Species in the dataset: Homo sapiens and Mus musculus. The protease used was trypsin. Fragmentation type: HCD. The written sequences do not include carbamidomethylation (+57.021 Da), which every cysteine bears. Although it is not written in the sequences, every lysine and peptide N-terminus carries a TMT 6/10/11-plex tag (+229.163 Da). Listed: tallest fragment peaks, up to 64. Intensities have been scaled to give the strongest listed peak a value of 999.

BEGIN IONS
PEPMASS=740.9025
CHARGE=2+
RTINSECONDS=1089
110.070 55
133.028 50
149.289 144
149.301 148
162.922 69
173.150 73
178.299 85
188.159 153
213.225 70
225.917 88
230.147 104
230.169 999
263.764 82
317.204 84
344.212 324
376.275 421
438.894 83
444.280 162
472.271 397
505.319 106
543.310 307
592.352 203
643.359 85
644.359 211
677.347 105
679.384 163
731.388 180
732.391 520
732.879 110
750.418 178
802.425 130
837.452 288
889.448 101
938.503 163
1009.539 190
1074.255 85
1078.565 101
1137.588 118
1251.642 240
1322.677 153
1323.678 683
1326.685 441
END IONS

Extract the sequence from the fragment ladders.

Precursor (2+) at m/z 740.9025: neutral mass 1479.790 Da.

The y series is read from the C-terminus and starts from water plus a proton (19.018):
y1 376.275: +357.257 = K(+229.16)
y2 505.319: +129.044 = E
y3 592.352: +87.033 = S
y4 679.384: +87.032 = S
y5 750.418: +71.034 = A
y6 837.452: +87.034 = S
y7 938.503: +101.051 = T
y8 1009.539: +71.036 = A
y9 1137.588: +128.049 = Q
MH+ exceeds the last y ion by 343.21, corresponding to N with the terminal +229.16

b series, read from the N-terminus, starting from a proton (1.007):
b1 344.212: +343.205 = N with the terminal +229.16
b2 472.271: +128.059 = Q
b3 543.310: +71.039 = A
b4 644.359: +101.049 = T
b5 731.388: +87.029 = S
b6 802.425: +71.037 = A
b7 889.448: +87.023 = S
From: last b ion; to: whole peptide (MH+ - H2O); difference: 573.34 = unidentified residues

Spectrum assigned to NQATSASSEK (calc. 1479.793 Da).

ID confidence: secure, 99%
Assigned peaks: tag ion 230.169, b1 344.212, y1 376.275, a2 444.280, b2 472.271, y2 505.319, b3 543.310, y3 592.352, b4 644.359, y4 679.384, b5 731.388, precursor-NH3++ 732.391, y5 750.418, b6 802.425, y6 837.452, b7 889.448, y7 938.503, y8 1009.539, y9 1137.588